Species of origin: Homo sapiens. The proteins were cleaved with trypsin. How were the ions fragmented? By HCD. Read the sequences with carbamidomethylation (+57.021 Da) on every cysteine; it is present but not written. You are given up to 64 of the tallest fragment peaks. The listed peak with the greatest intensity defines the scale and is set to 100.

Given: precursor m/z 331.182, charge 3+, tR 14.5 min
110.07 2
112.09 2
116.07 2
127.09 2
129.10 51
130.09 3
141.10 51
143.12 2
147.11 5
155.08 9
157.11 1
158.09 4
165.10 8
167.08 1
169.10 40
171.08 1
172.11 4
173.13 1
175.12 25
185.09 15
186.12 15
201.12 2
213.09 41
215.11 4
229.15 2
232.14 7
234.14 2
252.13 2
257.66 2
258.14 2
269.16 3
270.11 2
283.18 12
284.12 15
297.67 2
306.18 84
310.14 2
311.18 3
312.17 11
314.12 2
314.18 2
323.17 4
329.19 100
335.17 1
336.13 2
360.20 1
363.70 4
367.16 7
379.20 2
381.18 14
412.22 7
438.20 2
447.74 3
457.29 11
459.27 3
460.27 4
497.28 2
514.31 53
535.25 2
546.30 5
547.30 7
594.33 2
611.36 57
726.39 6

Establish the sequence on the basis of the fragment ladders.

Precursor m/z = 331.182, charge = 3+, neutral mass = 990.524 Da.

Start at 19.018 (water plus a proton) and follow the y series from the C-terminus:
y1 175.12: +156.10 = R
y2 232.14: +57.02 = G
y3 329.19: +97.05 = P
y4 457.29: +128.10 = K
y5 514.31: +57.02 = G
y6 611.36: +97.05 = P
y7 726.39: +115.03 = D
Between the last y ion and the whole peptide (MH+): 265.14 = a mass that would fit H + K

Beginning at a proton (1.007), read the b ions from the N-terminus:
b2 169.10: +168.09 = a mass that would fit A + P
b4 381.18: +212.08 = a mass that would fit D + P
b6 535.25: +154.07 = a mass that would fit G + P

From b 169.10, y 726.39 and the neutral mass: 97.05 = P

Reading, N- to C-terminus: <168.09>PDPGKPGR (unresolved stretches are given as masses).

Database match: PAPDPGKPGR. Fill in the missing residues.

168.09: PA, 168.090 by calculation
Calculated mass 990.525 Da; observed 990.524 Da.

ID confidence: 99%
Peaks accounted for: [(175.12, "y1"), (232.14, "y2"), (329.19, "y3"), (165.10, "y3 2+"), (457.29, "y4"), (229.15, "y4 2+"), (514.31, "y5"), (257.66, "y5 2+"), (611.36, "y6"), (306.18, "y6 2+"), (726.39, "y7"), (363.70, "y7 2+"), (412.22, "y8 2+"), (447.74, "y9 2+"), (169.10, "b2"), (381.18, "b4"), (535.25, "b6"), (157.11, "y1-H2O"), (158.09, "y1-NH3"), (215.11, "y2-NH3"), (311.18, "y3-H2O"), (312.17, "y3-NH3"), (497.28, "y5-NH3"), (594.33, "y6-NH3"), (297.67, "y6-NH3 2+"), (323.17, "b7-H2O 2+"), (141.10, "a2"), (127.09, "internal PG-CO"), (155.08, "internal PG"), (185.09, "internal PD-CO"), (186.12, "internal GK"), (213.09, "internal PD"), (270.11, "internal DPG"), (283.18, "internal PGK"), (284.12, "internal APD"), (310.14, "internal PDP"), (367.16, "internal PDPG"), (112.09, "imm R-NH3")]